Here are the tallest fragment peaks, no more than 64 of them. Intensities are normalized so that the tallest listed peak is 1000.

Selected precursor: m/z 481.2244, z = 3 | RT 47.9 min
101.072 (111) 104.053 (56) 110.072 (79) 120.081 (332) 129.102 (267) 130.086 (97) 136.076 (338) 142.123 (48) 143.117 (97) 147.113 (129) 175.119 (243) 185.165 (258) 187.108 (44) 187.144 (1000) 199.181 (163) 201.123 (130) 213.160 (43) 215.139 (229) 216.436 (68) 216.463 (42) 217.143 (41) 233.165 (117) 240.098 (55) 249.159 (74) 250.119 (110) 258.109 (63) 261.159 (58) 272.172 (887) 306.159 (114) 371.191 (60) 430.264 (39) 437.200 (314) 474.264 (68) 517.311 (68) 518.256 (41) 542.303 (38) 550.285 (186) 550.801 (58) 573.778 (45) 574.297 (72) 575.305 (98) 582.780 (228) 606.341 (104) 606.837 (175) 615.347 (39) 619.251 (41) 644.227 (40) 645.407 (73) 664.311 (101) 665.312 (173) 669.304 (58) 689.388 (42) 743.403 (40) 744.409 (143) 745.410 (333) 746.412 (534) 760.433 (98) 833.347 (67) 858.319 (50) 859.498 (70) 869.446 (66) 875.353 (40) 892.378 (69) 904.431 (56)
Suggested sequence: NYERDVDIMMR
Est. probability: 99%
Mods: none
Calculated monoisotopic mass: 1440.6490 Da
Precursor error: +1.7 ppm
Protein: Serine/threonine-protein kinase RIO1 (Riok1, Q922Q2)
Position in protein: 438-448
Fragment annotation: 104.053: imm M, 136.076: imm Y, 175.119: y1+, 250.119: a2+, 306.159: y2+, 437.200: y3+, 518.256: y8++, 550.285: y4+, 573.778: y9-H2O++, 582.780: y9++, 664.311: y10++, 665.312: y5+, 875.353: b7-NH3+, 892.378: b7+
Likely interfering peptide: VIQEIVDKSGVVR (3+, m/z 481.28): 213.160: b2+, 517.311: y5+, 645.407: y6+, 760.433: y7+, 859.498: y8+

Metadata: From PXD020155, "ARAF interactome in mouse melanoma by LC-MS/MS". Sample from Mus musculus. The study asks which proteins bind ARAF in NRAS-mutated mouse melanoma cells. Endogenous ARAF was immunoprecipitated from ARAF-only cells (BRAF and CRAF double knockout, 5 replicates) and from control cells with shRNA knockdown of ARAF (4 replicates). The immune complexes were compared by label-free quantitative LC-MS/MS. Sample conditions: strain: NRAS-mutated mouse melanoma cells; material: cultured melanoma cells; medium: HAM F-12 with 10% fetal bovine serum; extract: anti-ARAF immunoprecipitation, on-bead tryptic digest. Digestion was done with trypsin. Fragmentation: HCD; instrument: Q Exactive HF-X.